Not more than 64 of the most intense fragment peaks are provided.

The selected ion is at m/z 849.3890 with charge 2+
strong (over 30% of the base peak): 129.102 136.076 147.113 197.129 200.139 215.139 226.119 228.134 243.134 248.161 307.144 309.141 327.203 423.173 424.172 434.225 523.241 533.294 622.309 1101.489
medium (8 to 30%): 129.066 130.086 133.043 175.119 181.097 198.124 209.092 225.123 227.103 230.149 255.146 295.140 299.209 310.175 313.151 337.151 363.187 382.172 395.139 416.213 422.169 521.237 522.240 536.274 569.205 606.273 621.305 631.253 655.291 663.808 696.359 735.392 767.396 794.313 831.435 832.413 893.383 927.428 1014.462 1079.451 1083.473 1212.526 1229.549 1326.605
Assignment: ELEPQSSC(cam)AYVADTK - confident
Modifications: carbamidomethylation on C8
Chemical formula: C71H112N18O28S
Calculated mass: 1696.7614 Da
Explained intensity: 44%
Organism: Treponema denticola
Observed mass: 1696.763 Da
Fragment assignments:
- 215.139: a2
- 248.161: y2
- 1101.489: y10
- 129.102: y1-H2O
- 434.225: y4
- 136.076: imm. Y
- 243.134: b2
- 147.113: y1
- 533.294: y5
- 1326.605: y12
- 225.123: b2-H2O
- 363.187: y3
- 313.151: int PQS
- 696.359: y6
- 1014.462: y9
- 130.086: y1-NH3
- 767.396: y7
- 663.808: y12 2+
- 927.428: y8
- 606.273: y11-H2O 2+
- 133.043: imm. C(cam)
- 395.139: int C(cam)AY
- 655.291: y12-NH3 2+
- 230.149: y2-H2O
- 1212.526: y11-NH3
- 631.253: int PQSSC(cam)A
- 1083.473: y10-H2O
- 295.140: int PQS-H2O
- 1229.549: y11
- 416.213: y4-H2O

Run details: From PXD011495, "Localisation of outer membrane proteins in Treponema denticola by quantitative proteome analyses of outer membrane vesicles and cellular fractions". Species sampled: Treponema denticola ATCC 35405. Peptides were produced with trypsin as the protease. Mass spectrometer: Q Exactive. Fragmentation method: HCD.